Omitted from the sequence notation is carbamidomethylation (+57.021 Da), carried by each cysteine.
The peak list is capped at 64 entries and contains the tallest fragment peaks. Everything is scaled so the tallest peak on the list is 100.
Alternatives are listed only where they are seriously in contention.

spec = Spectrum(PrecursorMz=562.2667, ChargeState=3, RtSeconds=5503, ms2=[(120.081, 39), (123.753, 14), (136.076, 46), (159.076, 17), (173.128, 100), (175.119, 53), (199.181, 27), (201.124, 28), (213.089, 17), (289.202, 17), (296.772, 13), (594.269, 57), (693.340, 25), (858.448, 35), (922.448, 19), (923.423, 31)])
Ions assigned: 175.119 (y1 +R), 594.269 (y5), 693.340 (y6 +V), 923.423 (y8 +TE), 199.181 (a2), 136.076 (imm(Y))
What it could be: {"ILDADYATEVSNMSR": "strong"}
PTMs: none
Elemental formula: C70H113N19O27S
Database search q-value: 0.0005
Precursor neutral mass: 1683.778 Da
Residues whose order the peaks leave open: I1-A7, T8-E9, S11-S14

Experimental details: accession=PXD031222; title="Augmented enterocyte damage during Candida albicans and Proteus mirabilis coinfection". Organisms in this study: Candida albicans and Proteus mirabilis HI4320. Sample details: strain: HI4320; medium: KBM cell culture medium; treatment: none (unconditioned medium); time: 5 h. The proteins had been digested by trypsin. The instrument was Q Exactive HF.